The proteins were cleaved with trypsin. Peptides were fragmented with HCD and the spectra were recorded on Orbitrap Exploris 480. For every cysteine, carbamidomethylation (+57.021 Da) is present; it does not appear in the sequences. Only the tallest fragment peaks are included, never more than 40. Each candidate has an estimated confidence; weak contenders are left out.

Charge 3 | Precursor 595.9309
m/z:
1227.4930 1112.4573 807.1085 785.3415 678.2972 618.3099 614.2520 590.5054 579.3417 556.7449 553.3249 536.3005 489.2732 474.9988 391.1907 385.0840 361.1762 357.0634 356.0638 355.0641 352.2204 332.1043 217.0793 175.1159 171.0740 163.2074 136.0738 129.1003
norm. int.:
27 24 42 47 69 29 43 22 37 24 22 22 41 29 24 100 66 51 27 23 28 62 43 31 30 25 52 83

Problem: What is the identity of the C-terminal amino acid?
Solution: Arginine, written R.

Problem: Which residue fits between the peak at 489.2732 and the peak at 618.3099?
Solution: A residue mass of 129.0426, that of glutamate (E), matches the observed gap of 129.0367.

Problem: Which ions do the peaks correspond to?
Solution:
136.0738,imm Y
175.1159,y1
217.0793,b2
332.1043,b3
361.1762,y3
391.1907,y6++
489.2732,y4
556.7449,y9++
614.2520,y10++
618.3099,y5
678.2972,y11++
785.3415,y13++
1112.4573,y9
1227.4930,y10

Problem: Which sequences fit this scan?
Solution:
  TDDVKDSDEYEKGER (prob. 99%)

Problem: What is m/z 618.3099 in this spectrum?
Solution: What appears at m/z 618.3099 is y5, namely the last 5 residues (EKGER), charge 1+.

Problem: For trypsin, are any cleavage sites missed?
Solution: It contains 2, located after K5 and K12.

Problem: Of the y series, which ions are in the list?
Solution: y1, y3, y4, y5, y6, y9, y10, y11 and y13.